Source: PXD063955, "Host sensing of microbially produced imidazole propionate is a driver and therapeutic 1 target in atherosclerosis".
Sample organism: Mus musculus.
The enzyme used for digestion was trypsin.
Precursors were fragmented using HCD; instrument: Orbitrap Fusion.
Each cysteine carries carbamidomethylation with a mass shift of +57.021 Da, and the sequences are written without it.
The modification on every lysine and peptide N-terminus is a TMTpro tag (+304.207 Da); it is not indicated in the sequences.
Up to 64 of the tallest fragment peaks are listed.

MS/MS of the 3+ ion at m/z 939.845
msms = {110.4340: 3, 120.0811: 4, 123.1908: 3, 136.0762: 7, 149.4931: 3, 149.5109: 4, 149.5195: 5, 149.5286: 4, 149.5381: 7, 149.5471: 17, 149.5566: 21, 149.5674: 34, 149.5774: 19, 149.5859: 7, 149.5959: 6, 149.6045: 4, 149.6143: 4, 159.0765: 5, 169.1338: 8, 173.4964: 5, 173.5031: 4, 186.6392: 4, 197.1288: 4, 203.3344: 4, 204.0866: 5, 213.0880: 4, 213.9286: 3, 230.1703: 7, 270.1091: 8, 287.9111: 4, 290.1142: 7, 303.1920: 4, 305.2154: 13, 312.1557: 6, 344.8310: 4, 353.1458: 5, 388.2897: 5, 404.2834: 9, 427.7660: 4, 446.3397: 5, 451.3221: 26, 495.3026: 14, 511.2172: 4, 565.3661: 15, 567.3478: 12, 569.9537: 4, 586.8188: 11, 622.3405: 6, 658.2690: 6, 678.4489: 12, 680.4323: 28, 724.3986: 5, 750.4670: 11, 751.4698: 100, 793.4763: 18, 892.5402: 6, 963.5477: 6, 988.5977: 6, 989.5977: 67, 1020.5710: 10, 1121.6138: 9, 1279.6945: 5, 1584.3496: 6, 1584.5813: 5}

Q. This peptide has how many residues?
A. It contains 21 residues.

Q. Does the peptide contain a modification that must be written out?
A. No modification to report.

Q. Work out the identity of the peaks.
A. {"451.3221": "y1 +K", "565.3661": "y2 +N", "678.4489": "y3 +I", "793.4763": "y4 +D", "892.5402": "y5 +V", "989.5977": "y6 +P", "495.3026": "y6(2+)", "404.2834": "b1 +V", "567.3478": "b2 +Y", "680.4323": "b3 +L", "751.4698": "b4 +A", "963.5477": "b6 +PD", "1020.5710": "b7 +G", "1121.6138": "b8 +T", "1279.6945": "b10 +SA", "159.0765": "int. GT", "169.1338": "int. PV-CO", "197.1288": "int. PV", "213.0880": "int. PD", "270.1091": "int. PDG", "312.1557": "int. PVD", "136.0762": "Imm-Y", "305.2154": "intact tag"}

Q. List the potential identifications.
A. VYLAPDGTSAEYGSIPVDINK, 99%

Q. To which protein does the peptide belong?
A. Plexin-B2 (Plxnb2, B2RXS4), residues 420 to 440; number of other genes with the same peptide: 1.

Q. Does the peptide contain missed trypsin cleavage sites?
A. No site was missed.

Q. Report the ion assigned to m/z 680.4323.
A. The peak at m/z 680.4323 comes from b3, that is, the first 3 residues (VYL), charge 1+.

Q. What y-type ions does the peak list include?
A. y1, y2, y3, y4, y5 and y6.